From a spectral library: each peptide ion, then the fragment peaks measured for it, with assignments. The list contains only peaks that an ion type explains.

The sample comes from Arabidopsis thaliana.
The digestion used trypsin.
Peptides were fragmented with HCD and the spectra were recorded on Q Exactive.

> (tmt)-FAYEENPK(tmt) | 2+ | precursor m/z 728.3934
(230.169 100) whole tag;
(349.243 11) a1;
(376.274 21) y1;
(377.236 21) b1;
(420.281 5) a2;
(448.273 21) b2;
(473.326 54) y2;
(587.370 12) y3;
(611.338 12) b3;
(716.417 9) y4;
(719.886 5) prec-NH3²⁺;
(740.377 17) b4;
(845.460 12) y5;
(869.424 19) b5;
(955.467 6) a6;
(983.465 24) b6;
(1008.514 10) y6;
(1079.556 12) y7
Conf.: 99%

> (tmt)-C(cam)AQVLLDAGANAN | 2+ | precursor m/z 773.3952
(133.060 6) y1;
(186.086 13) y2-H2O;
(187.069 11) y2-NH3;
(204.096 7) y2;
(230.169 100) whole tag;
(342.199 7) int(LLD);
(390.201 6) b1;
(589.293 35) b3;
(660.359 12) a4;
(688.360 57) b4;
(801.445 46) b5;
(914.537 8) b6;
(1029.555 15) b7
Conf.: 99%